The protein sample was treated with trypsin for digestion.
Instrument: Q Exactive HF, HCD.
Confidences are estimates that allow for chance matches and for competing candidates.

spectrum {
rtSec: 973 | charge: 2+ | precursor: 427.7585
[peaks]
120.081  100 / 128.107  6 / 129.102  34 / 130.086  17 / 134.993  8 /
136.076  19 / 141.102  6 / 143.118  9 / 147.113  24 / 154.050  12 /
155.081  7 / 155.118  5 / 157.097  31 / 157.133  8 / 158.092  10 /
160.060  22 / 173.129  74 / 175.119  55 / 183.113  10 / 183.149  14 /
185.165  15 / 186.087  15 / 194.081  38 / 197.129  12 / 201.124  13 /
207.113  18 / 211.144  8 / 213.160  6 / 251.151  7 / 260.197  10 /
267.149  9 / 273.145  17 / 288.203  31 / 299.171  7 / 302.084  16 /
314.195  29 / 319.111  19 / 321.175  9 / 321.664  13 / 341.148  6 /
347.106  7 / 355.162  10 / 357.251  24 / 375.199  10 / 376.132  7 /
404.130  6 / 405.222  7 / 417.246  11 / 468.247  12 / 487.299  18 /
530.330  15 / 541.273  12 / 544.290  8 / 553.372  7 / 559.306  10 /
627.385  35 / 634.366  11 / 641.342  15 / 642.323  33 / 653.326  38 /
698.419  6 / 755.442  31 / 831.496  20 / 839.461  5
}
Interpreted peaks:
| m/z | ion |
|---|---|
| 129.10 | a2 |
| 157.10 | b2 |
| 158.09 | y1-NH3 |
| 175.12 | y1 |
| 288.20 | y2 |
| 314.20 | y5++ |
| 417.25 | y3 |
| 530.33 | y4 |
| 627.39 | y5 |
| 698.42 | y6 |
| 755.44 | y7 |
ID: VGAPLELR
Estimated probability: 0.99
Modifications: none
Chemical formula: C38H67N11O11
Theoretical neutral mass: 853.5022 Da
Precursor mass error: +0.3 ppm
Explained intensity: 26%
Backbone bonds with an ion: 7 of 7
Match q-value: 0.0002
Neutral mass: 853.502 Da
Stretches of unproven order: none